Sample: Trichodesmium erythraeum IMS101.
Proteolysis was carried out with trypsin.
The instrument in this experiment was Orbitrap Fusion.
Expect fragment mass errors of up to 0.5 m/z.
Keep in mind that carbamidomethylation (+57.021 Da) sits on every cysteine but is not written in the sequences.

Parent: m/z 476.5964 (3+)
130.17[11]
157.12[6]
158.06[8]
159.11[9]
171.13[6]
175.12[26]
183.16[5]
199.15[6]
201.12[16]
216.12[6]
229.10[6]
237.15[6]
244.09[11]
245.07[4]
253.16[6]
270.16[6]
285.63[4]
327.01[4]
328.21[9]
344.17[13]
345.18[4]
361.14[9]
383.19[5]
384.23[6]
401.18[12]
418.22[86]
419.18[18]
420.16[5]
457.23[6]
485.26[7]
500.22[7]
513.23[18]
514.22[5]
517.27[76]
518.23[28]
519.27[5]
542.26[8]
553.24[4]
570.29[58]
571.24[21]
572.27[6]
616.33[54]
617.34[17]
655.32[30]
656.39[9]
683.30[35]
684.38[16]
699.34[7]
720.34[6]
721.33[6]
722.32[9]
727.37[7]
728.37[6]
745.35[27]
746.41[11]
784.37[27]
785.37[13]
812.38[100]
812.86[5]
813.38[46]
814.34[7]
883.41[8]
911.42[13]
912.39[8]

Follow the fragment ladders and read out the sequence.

Since the precursor at m/z 476.5964 has charge 3+, its neutral mass is 1426.767 Da.

y series, C-terminal residue first, counted from water plus a proton (19.018):
y1 175.12: +156.10 = R
y2 361.14: +186.02 = W
y3 418.22: +57.08 = G
y4 517.27: +99.05 = V
y5 616.33: +99.06 = V
y6 745.35: +129.02 = E
From the last y ion to the intact peptide (MH+): 682.42 = an unread stretch

Stepping through the b ions from the N-terminus, beginning from a proton (1.007):
b2 270.16: +269.15 = perhaps L/I + R (order unknown)
b3 384.23: +114.07 = N
b4 513.23: +129.00 = E
b5 570.29: +57.06 = G
b6 683.30: +113.01 = L/I
b7 812.38: +129.08 = E
b8 911.42: +99.04 = V

From these steps alone: {269.15}NEGLEVVGWR. Each L may be isoleucine.

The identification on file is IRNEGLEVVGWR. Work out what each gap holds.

IR accounts for the 269.15 gap (calc. 269.185).
The peptide's calculated mass is 1426.768 Da.

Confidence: very strong
Matched peaks: 157.12: y1-H2O, 158.06: y1-NH3, 159.11: imm W, 175.12: y1, 253.16: b2-NH3, 270.16: b2, 285.63: b5(2+), 344.17: y2-NH3, 361.14: y2, 384.23: b3, 401.18: y3-NH3, 418.22: y3, 419.18: y3 iso1, 485.26: a4, 500.22: y4-NH3, 513.23: b4, 514.22: b4 iso1, 517.27: y4, 518.23: y4 iso1, 542.26: a5, 553.24: b5-NH3, 570.29: b5, 571.24: b5 iso1, 616.33: y5, 617.34: y5 iso1, 683.30: b6, 684.38: b6 iso1, 727.37: y6-H2O, 745.35: y6, 746.41: y6 iso1, 812.38: b7, 911.42: b8, 912.39: b8 iso1